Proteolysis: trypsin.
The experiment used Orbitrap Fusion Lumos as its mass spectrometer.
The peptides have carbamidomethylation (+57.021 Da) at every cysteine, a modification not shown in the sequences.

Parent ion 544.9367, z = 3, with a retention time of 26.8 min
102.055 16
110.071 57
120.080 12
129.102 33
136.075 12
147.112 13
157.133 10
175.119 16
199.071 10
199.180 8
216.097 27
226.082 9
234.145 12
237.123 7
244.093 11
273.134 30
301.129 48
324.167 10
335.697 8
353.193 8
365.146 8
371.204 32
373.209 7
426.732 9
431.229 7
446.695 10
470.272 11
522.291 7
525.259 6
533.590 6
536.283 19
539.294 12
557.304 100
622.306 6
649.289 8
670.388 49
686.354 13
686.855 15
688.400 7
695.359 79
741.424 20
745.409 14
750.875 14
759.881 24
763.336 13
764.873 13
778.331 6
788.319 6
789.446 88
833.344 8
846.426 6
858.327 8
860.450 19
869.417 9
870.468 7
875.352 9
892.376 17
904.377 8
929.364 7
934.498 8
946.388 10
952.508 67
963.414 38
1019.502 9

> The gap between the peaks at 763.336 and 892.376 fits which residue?
A difference of 129.040 is observed; it matches glutamate (E), residue mass 129.043.

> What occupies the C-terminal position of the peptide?
Lysine (K)

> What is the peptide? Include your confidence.
#1 NESRFEEALSVHSK (confidence 99%)

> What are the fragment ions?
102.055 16 immonium E
110.071 57 immonium H
120.080 12 immonium F
129.102 33 y(1)-18
136.075 12 ?
147.112 13 y(1)
157.133 10 ?
175.119 16 ?
199.071 10 ?
199.180 8 ?
216.097 27 a(2)
226.082 9 b(2)-18
234.145 12 y(2)
237.123 7 ?
244.093 11 b(2)
273.134 30 ?
301.129 48 ?
324.167 10 int. SVH
335.697 8 y(6)^2
353.193 8 y(3)-18
365.146 8 ?
371.204 32 y(3)
373.209 7 ?
426.732 9 y(8)-18^2
431.229 7 ?
446.695 10 b(7)^2
470.272 11 y(4)
522.291 7 ?
525.259 6 ?
533.590 6 ?
536.283 19 ?
539.294 12 y(5)-18
557.304 100 y(5)
622.306 6 ?
649.289 8 ?
670.388 49 y(6)
686.354 13 y(12)-18^2
686.855 15 y(12)-18^2 isotope
688.400 7 ?
695.359 79 y(12)^2
741.424 20 y(7)
745.409 14 ?
750.875 14 y(13)-18^2
759.881 24 y(13)^2
763.336 13 b(6)
764.873 13 ?
778.331 6 ?
788.319 6 ?
789.446 88 ?
833.344 8 ?
846.426 6 ?
858.327 8 ?
860.450 19 ?
869.417 9 ?
870.468 7 y(8)
875.352 9 b(7)-17
892.376 17 b(7)
904.377 8 ?
929.364 7 ?
934.498 8 ?
946.388 10 b(8)-17
952.508 67 ?
963.414 38 b(8)
1019.502 9 ?

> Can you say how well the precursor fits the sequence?
Theoretical m/z 544.9374; mass error -1.3 ppm.